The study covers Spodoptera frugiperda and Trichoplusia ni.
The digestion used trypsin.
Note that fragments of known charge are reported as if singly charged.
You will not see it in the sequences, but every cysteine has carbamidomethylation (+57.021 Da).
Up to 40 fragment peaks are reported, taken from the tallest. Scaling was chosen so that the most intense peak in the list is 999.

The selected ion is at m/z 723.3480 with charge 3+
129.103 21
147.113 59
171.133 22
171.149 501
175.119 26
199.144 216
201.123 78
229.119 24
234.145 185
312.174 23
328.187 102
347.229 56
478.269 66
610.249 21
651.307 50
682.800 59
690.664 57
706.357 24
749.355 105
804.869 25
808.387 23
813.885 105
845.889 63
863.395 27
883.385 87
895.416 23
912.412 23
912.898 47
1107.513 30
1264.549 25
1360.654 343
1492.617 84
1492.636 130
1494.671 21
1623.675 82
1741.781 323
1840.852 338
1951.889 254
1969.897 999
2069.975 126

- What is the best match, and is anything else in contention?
  VVEVDEHPRPDTNSDMLSK (confidence 0.99)

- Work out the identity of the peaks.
  129.103,y1-H2O+
147.113,y1+
171.149,a2+
199.144,b2+
201.123,internal LS
229.119,internal VE
234.145,y2+
328.187,b3+
347.229,y3+
478.269,y4+
749.355,y13++
804.869,y14-H2O++
808.387,b7+
813.885,y14++
845.889,b15++
895.416,y8+
912.412,y16-NH3++
1360.654,y12+
1741.781,y15+
1840.852,y16+
1951.889,y17-H2O+
1969.897,y17+

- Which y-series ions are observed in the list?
  y1, y2, y3, y4, y8, y12, y13, y14, y15, y16 and y17.

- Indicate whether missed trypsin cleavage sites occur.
  None present.

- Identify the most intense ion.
  The ion y17+ gives the peak at m/z 1969.897; it corresponds to the last 17 residues (EVDEHPRPDTNSDMLSK), charge 1+.

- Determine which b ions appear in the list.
  b2, b3, b7 and b15.